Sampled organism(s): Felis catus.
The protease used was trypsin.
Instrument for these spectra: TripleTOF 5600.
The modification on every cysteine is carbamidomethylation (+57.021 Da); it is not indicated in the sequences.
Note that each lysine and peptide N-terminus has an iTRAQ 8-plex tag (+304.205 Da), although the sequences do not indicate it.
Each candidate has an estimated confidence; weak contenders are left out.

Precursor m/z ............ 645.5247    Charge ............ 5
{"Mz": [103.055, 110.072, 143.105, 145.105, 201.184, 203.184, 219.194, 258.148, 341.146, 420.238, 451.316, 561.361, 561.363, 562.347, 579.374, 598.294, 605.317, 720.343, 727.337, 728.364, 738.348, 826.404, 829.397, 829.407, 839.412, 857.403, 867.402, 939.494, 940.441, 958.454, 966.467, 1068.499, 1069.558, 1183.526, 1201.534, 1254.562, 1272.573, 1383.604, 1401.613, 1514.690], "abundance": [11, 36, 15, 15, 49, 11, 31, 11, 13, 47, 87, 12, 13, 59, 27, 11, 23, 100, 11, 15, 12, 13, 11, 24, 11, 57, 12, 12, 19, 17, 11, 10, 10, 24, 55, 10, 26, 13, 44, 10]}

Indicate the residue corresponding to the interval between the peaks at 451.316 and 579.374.
A difference of 128.058 is observed; it matches glutamine (Q), residue mass 128.059.

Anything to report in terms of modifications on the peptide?
No, nothing to report.

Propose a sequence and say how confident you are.
DGQDHTQDAELVETRPAGDGTFQK
Certainty: 0.99
Could also be: none in contention

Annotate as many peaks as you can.
- Imm-H, 110.072
- int. PAGD, 341.146
- b1, 420.238
- y1, 451.316
- y2-H2O, 561.363
- y2-NH3, 562.347
- y2, 579.374
- b3, 605.317
- b4, 720.343
- a5, 829.407
- b5, 857.403
- b6-H2O, 940.441
- b6, 958.454
- b7-H2O, 1068.499
- y17++, 1069.558
- b8-H2O, 1183.526
- b8, 1201.534
- b9-H2O, 1254.562
- b9, 1272.573
- b10-H2O, 1383.604
- b10, 1401.613
- b11, 1514.690

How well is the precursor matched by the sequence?
A theoretical m/z of 645.5273 puts the error at -4.1 ppm.